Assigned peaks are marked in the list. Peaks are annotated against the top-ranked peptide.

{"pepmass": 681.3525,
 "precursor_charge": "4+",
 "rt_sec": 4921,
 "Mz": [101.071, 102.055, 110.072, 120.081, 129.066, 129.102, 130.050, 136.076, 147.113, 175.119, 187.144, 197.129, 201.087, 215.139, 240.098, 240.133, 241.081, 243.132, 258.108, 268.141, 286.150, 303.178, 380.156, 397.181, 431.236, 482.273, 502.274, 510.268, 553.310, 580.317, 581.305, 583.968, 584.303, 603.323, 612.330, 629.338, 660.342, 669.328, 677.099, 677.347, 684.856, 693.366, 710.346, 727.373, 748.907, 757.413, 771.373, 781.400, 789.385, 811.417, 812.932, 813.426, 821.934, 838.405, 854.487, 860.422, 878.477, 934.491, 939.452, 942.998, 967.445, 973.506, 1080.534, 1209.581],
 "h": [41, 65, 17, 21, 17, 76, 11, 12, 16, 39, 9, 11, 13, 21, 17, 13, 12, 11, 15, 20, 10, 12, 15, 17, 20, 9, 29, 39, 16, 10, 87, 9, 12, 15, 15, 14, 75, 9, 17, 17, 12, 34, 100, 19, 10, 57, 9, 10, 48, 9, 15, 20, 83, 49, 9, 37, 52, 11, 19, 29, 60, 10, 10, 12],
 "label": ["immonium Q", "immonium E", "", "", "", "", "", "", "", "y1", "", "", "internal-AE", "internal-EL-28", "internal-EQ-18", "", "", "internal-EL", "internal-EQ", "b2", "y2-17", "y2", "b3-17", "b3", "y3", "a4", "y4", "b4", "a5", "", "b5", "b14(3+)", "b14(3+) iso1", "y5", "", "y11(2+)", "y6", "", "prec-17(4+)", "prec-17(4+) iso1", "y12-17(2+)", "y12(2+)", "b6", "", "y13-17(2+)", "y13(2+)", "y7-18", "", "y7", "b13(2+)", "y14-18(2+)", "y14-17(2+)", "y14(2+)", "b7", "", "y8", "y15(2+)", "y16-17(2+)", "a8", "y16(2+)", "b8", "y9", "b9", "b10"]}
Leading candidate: [Gln->pyro-Glu]-QRELAEQELEKQRQLAEGTAQQR
Assignment confidence: 0.99
Runners-up: none found
Mods: cyclisation to pyroglutamate on the N-terminus; Formula: C112H188N38O41; Precursor error: +0.5 ppm; Intensity explained: 82%; Backbone bonds with an ion: 21 of 22; From protein: Plectin (PLEC, Q15149); Protein positions: 1823-1845; Taxon: Homo sapiens; Measured neutral mass: 2721.381 Da; Order not fixed by the main ion series: Q1-R2

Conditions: Sampled organism(s): Homo sapiens. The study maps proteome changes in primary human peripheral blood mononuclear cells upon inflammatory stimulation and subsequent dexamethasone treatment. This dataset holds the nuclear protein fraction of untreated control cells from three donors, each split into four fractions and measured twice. Sample conditions: material: peripheral blood mononuclear cells; treatment: untreated control; extract: nuclear proteins; method: Q Exactive LC-MS/MS. Peptides were produced with trypsin as the protease. The method of fragmentation was HCD.